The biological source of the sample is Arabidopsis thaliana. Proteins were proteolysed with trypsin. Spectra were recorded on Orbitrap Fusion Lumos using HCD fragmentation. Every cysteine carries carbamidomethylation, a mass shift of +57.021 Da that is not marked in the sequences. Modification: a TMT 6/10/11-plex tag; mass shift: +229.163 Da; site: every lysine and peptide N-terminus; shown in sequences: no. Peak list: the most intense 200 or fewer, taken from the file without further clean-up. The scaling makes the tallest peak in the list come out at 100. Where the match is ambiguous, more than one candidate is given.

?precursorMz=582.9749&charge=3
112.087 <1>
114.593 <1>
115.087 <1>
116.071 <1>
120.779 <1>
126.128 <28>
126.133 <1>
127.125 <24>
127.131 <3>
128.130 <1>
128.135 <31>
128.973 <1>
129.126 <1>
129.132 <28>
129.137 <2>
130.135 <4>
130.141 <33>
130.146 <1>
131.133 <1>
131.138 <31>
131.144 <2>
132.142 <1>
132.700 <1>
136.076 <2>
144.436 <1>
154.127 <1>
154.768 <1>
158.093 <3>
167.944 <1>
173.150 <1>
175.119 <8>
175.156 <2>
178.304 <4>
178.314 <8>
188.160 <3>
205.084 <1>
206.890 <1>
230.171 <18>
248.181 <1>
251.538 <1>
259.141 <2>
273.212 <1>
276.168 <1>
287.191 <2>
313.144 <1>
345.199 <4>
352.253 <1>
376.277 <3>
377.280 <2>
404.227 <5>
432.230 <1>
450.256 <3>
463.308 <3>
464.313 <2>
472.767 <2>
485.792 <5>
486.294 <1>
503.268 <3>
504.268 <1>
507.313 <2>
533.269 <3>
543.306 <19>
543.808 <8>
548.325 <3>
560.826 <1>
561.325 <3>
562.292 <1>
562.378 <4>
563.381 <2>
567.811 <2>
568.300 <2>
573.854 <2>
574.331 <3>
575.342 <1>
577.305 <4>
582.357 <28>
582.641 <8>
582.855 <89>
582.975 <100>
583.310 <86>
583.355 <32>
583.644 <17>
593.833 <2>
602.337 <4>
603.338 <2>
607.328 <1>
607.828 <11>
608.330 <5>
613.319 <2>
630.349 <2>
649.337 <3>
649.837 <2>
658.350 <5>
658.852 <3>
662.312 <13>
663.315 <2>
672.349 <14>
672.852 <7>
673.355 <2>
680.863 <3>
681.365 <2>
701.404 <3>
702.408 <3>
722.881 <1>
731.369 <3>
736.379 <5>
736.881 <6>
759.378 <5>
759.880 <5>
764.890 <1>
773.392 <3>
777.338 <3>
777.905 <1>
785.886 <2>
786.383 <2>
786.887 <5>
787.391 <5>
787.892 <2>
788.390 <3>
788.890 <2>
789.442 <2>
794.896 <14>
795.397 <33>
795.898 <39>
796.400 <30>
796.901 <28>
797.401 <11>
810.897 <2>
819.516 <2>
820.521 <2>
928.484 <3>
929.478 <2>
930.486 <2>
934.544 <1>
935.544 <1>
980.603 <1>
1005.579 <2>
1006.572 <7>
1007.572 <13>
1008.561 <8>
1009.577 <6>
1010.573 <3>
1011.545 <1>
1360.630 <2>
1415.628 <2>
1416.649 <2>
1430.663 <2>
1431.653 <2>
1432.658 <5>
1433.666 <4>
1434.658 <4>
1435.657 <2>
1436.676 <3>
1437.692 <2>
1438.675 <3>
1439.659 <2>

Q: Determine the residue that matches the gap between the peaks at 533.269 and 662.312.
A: The distance between the peaks is 129.043, which fits the residue mass of glutamate (E), 129.043.

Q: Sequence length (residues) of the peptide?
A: It contains 10 residues.

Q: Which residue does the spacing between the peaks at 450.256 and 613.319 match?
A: Difference 163.063, in line with tyrosine (Y) (residue mass 163.063).

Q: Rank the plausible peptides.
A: {"GYYKDEEQTR": "confident"}

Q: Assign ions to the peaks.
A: 175.119 y1, 276.168 y2, 404.227 y3, 533.269 y4, 662.312 y5, 777.338 y6, 649.337 y8(2+), 287.191 b1, 450.256 b2, 613.319 b3, 485.792 b4(2+), 543.306 b5(2+), 607.828 b6(2+), 672.349 b7(2+), 736.379 b8(2+), 158.093 y1-17, 259.141 y2-17, 777.905 b9-18(2+), 577.305 parent-17(3+), 582.975 parent(3+), 112.087 imm R-17, 136.076 imm Y, 230.171 tag ion, 126.128 tag reporter, 126.133 tag reporter, 127.125 tag reporter, 127.131 tag reporter, 128.130 tag reporter, 128.135 tag reporter, 129.126 tag reporter, 129.132 tag reporter, 129.137 tag reporter, 130.135 tag reporter, 130.141 tag reporter, 130.146 tag reporter, 131.133 tag reporter, 131.138 tag reporter, 131.144 tag reporter, 132.142 tag reporter M+1, 486.294 b4(2+) M+1, 543.808 b5(2+) M+1, 583.310 parent(3+) M+1, 583.644 parent(3+) M+2, 608.330 b6(2+) M+1, 649.837 y8(2+) M+1, 663.315 y5 M+1, 672.852 b7(2+) M+1, 673.355 b7(2+) M+2, 736.881 b8(2+) M+1
Looks chimeric with: DSAVVSK, charge 2, m/z 582.36; its peaks: 376.277 y1, 432.230 b2, 463.308 y2, 503.268 b3, 562.378 y3, 602.337 b4, 701.404 b5, 819.516 y6